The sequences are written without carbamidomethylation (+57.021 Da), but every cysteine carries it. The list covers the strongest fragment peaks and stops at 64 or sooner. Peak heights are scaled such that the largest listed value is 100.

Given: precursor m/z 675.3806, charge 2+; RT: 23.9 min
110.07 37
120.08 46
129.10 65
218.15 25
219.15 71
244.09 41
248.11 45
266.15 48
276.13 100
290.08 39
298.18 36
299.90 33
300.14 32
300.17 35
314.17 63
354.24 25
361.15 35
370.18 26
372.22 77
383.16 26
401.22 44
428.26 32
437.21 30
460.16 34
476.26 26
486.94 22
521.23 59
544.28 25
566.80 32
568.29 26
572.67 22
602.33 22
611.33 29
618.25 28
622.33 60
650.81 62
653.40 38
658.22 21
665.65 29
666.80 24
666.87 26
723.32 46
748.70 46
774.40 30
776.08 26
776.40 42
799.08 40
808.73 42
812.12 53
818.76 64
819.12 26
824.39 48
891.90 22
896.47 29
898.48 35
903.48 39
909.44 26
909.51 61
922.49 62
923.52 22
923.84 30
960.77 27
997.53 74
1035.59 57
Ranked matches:
1. KWLPELVEHAK [90%]
Mods: none
Formula: C64H100N16O16
Monoisotopic mass: 1348.7503 Da
Error: -2.7 ppm
Explained intensity: 15%
Cleavages seen: 5 of 10
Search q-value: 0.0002
Protein match: Methylmalonate-semialdehyde/malonate-semialdehyde dehydrogenase [acylating], mitochondrial (ALDH6A1, Q02252)
Protein's organism: Homo sapiens
Measured neutral mass: 1348.747 Da
Marked peaks:
110.07 → H immonium
129.10 → y1-H2O
218.15 → y2
428.26 → b3
566.80 → b9++
602.33 → b10++
611.33 → y10++
666.87 → precursor-NH3++
922.49 → y8
1035.59 → y9

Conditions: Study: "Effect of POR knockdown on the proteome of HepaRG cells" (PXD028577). The sample is from Homo sapiens. Recorded for this sample: strain: HepaRG; material: differentiated HepaRG cells. Cleavage enzyme: trypsin. The peptides were measured on 6550 iFunnel Q-TOF LC/MS.